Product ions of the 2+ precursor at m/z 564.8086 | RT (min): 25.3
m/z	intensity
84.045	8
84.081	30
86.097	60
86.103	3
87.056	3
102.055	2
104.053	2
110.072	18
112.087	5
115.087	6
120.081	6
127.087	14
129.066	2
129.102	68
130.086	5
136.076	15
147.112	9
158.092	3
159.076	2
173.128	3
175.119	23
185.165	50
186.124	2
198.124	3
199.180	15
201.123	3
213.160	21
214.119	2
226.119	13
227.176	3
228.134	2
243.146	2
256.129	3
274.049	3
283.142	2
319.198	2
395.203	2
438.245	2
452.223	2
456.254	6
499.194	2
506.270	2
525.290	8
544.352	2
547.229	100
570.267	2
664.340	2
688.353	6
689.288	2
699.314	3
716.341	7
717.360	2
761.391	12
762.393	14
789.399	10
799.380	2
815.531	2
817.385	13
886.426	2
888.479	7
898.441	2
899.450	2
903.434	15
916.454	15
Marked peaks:
m/z 147.11: y1
m/z 319.20: y3
m/z 456.25: y4
m/z 716.34: y6
m/z 817.39: y7
m/z 916.45: y8
m/z 213.16: b2
m/z 129.10: y1-H2O
m/z 130.09: y1-NH3
m/z 201.12: y2-NH3
m/z 438.25: y4-H2O
m/z 699.31: y6-NH3
m/z 799.38: y7-H2O
m/z 898.44: y8-H2O
m/z 506.27: y9-H2O++
m/z 185.17: a2
m/z 499.19: int TMEH
m/z 84.05: E-H2O immonium
m/z 84.08: K-NH3 immonium
m/z 86.10: L/I immonium
m/z 102.06: E immonium
m/z 104.05: M immonium
m/z 110.07: H immonium
Best match: VIVTMEHTAK
Assignment confidence: 0.99
Lower-ranked matches: none found
Modifications: none
Formula: C49H85N13O15S
Theoretical neutral mass: 1127.6009 Da
Error: +1.6 ppm
Explained intensity: 51%
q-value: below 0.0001
Observed mass: 1127.603 Da
Order not fixed by the main ion series: V1-I2, M5-E6, T8-A9

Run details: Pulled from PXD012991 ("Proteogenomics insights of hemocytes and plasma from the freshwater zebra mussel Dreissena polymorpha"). This sample is of Dreissena polymorpha origin. Peptides were generated by digestion with trypsin. Mass spectrometer: Q Exactive.